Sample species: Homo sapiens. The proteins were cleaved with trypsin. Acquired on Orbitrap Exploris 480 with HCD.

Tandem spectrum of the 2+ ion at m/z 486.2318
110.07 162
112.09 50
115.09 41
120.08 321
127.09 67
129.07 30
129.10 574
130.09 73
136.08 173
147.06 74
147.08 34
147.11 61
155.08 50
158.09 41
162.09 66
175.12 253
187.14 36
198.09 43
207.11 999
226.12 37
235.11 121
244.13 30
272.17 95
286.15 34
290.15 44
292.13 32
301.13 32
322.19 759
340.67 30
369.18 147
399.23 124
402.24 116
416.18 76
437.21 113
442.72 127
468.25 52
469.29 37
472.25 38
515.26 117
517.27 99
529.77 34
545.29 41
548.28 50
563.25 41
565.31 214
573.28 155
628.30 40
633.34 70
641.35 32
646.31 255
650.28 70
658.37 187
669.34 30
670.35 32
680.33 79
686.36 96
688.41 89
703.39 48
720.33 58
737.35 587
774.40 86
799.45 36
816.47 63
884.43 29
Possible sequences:
- SFGDKDFR: high
PTMs: none
Calculated mass: 970.4508 Da
Precursor error: -1.8 ppm
Share of listed intensity explained: 53%
Bond coverage: 7 of 7
Organism: Homo sapiens
Observed mass: 970.449 Da
Annotation: 112.09: imm R-NH3; 120.08: imm F; 158.09: y(1)-NH3; 175.12: y(1); 207.11: a(2); 235.11: b(2); 244.13: int. DK; 292.13: b(3); 322.19: y(2); 340.67: y(5)^2+; 369.18: y(6)^2+; 416.18: int. GDKD; 437.21: y(3); 442.72: y(7)^2+; 548.28: y(4)-NH3; 565.31: y(4); 650.28: b(6); 680.33: y(5); 720.33: y(6)-NH3; 737.35: y(6); 884.43: y(7)